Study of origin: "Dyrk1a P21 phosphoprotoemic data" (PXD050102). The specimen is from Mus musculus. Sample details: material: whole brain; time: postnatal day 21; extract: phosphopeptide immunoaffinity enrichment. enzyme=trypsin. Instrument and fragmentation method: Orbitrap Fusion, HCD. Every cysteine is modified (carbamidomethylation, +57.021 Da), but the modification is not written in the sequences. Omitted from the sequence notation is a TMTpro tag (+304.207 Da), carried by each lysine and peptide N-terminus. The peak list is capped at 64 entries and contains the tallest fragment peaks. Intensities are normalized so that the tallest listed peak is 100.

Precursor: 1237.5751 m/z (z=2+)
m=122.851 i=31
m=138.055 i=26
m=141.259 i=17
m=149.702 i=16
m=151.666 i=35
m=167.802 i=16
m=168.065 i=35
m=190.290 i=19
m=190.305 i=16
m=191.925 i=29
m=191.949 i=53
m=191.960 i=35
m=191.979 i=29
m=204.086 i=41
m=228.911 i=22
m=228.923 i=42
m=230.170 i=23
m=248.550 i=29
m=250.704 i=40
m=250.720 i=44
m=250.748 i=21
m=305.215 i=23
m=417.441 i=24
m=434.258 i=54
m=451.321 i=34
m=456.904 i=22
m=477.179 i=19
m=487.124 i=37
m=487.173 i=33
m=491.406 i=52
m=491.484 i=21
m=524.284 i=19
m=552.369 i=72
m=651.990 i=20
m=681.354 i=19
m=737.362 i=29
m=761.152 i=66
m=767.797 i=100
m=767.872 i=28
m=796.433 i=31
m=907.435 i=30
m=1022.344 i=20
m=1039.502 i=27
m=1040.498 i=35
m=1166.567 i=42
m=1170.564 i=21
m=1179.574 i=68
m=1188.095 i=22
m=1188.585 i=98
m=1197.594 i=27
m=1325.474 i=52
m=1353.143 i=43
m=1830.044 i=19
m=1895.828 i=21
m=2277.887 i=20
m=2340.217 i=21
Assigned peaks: 451.321 = y1 +K, 552.369 = y2 +T, 796.433 = y4 +ED, 1040.498 = y6 +ED, 434.258 = b1 +E, 737.362 = b4 +SSE, 907.435 = b6-H3PO4, 1188.585 = prec-H3PO4^2, 305.215 = cleaved tag
ID: ESSES[+79.9663]TNTTIEDEDTK (confidence 30%); alternatively ESSESTNT[+79.9663]TIEDEDTK (confidence 30%); alternatively ESSESTNTT[+79.9663]IEDEDTK (confidence 15%)
The site of the modification is ambiguous.
Measured neutral mass: 2473.136 Da